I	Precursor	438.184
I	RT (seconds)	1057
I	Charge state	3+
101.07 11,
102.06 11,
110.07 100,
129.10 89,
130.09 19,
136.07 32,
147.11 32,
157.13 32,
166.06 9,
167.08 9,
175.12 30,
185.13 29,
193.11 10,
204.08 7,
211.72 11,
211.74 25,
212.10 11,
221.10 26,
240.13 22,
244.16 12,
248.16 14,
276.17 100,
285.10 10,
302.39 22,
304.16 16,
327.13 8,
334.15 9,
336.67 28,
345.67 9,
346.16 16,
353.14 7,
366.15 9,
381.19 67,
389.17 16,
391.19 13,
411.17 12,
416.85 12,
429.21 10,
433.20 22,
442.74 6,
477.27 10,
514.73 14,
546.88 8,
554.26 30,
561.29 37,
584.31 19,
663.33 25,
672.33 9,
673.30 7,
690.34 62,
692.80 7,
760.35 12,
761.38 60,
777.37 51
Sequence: M[Oxidation]HYSSHYDTR
Assignment confidence: 99%
Competing matches: -
Calculated mass: 1311.5302 Da; Intensity explained: 34%; Order taken from the database: none
Peaks accounted for:
110.07,H immonium
136.07,Y immonium
175.12,y1+
221.10,b2-CH4SO+
276.17,y2+
285.10,b2+
346.16,y5++
389.17,y9+++
391.19,y3+
416.85,precursor-CH4SO+++
433.20,y7++
514.73,y8++
554.26,y4+
673.30,y5-H2O+
760.35,y6-H2O+

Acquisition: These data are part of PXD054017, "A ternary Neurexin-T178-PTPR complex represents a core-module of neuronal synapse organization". Species listed for the study: Mus musculus and Rattus norvegicus. Sample details: material: brain membrane fraction; treatment: none (input membranes); method: Q Exactive HF-X, HCD top25. Enzymatic digestion was performed using trypsin. Peptide fragmentation: HCD.